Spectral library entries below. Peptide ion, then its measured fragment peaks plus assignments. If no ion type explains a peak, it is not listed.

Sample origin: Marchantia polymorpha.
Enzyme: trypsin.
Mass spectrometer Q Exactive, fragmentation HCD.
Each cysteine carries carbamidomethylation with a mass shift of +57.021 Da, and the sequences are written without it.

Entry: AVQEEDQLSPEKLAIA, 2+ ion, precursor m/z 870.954
101.072 801 Q immonium
143.118 718 a2
171.113 725 b2
185.129 610 y2-H2O
203.140 843 y2
299.172 698 b3
355.198 999 internal PEK
387.150 341 internal QEE
428.214 219 b4
442.229 395 internal SPEK
468.281 390 internal PEKL
502.180 219 internal QEED
515.358 212 y5
539.321 701 internal PEKLA
557.259 204 b5
652.405 792 internal PEKLAI
672.281 224 b6
741.453 556 y7
800.337 221 b7
828.480 350 y8
913.429 404 b8
1000.469 480 b9
1538.758 244 b14
Match probability: 0.99

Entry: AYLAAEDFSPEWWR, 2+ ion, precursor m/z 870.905
102.055 20 E immonium
115.087 35 internal AA-CO
120.081 39 F immonium
136.076 294 Y immonium
143.082 72 internal AA
157.134 66 internal LA-CO
159.092 23 W immonium
173.092 25 internal AE-CO
175.119 144 y1
185.129 134 internal LA
201.087 69 internal AE
207.113 544 a2
227.103 24 internal PE
235.108 999 b2
245.077 18 internal ED
249.160 40 internal YL-CO
256.166 99 internal LAA
272.124 55 internal AAE
277.155 57 internal YL
316.113 54 internal AED
348.192 669 b3
361.198 173 y2
385.210 29 internal LAAE
387.152 43 internal AAED
391.235 47 a4
413.180 24 internal PEW
419.229 195 b4
462.271 87 a5
490.268 65 b5
530.254 28 y3-NH3
547.278 137 y3
591.313 20 a6
619.310 33 b6
734.336 23 b7
756.347 31 y5-NH3
773.374 435 y5
860.406 338 y6
1007.475 301 y7
1122.503 292 y8
1251.546 272 y9
1322.583 293 y10
1393.621 207 y11
1506.700 28 y12
Match probability: 0.99

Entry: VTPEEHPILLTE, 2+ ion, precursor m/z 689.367
102.056 76 E immonium
110.072 163 H immonium
130.050 87 y1-H2O
148.061 488 y1
173.129 731 a2
201.124 537 b2
215.140 130 internal LT
227.103 70 internal PE
227.176 56 internal IL
231.097 177 y2-H2O
249.108 999 y2
324.229 51 internal PIL
344.183 70 y3-H2O
362.193 88 y3
493.204 250 internal PEEH
580.305 78 y10-H2O^2
580.804 85 y10-H2O^2 13C
589.306 85 y10^2
685.412 65 y6
693.318 90 b6
703.340 119 internal PEEHPI
790.363 57 b7
885.440 52 b8-H2O
1016.539 89 b9
1129.613 81 b10
1177.613 305 y10
Match probability: 0.99

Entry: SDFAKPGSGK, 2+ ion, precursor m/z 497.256
120.081 999 F immonium
129.103 548 y1-H2O
130.086 50 y1-NH3
147.114 102 y1
175.072 214 a2
186.125 40 y2-H2O
191.119 66 internal FA-CO
200.141 144 internal AK
203.067 283 b2
204.135 71 y2
219.114 50 internal FA
235.110 43 internal DF-CO
263.104 43 internal DF
291.170 42 y3
299.137 52 internal PGSG
348.189 49 y4
350.136 283 b3
396.226 543 y8^2
421.174 74 b4
427.233 132 y5-H2O
445.242 890 y5
453.740 95 y9^2
488.251 49 precursor-H2O^2
573.337 305 y6
626.361 40 y7-H2O
644.376 317 y7
791.441 261 y8
Match probability: 0.99

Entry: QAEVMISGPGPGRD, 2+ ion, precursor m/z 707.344
101.072 179 a1
102.056 152 E immonium
155.082 175 internal GP
172.108 203 a2
182.093 218 b2-H2O
183.077 130 b2-NH3
200.104 424 b2
201.124 140 internal IS
217.137 112 internal MI-CO
229.118 105 internal EV
245.133 129 internal MI
300.156 88 internal AEV
311.136 178 b3-H2O
312.120 173 b3-NH3
329.147 360 b3
410.205 164 b4-H2O
411.188 627 b4-NH3
428.213 149 b4
444.218 111 y4
501.244 82 y5
542.229 176 b5-NH3
581.268 64 y6-NH3
598.298 248 y6
655.318 480 y7
698.341 685 precursor-H2O^2
742.348 999 y8
855.432 517 y9
986.475 551 y10
1085.529 191 y11
1214.593 206 y12
Match probability: 0.99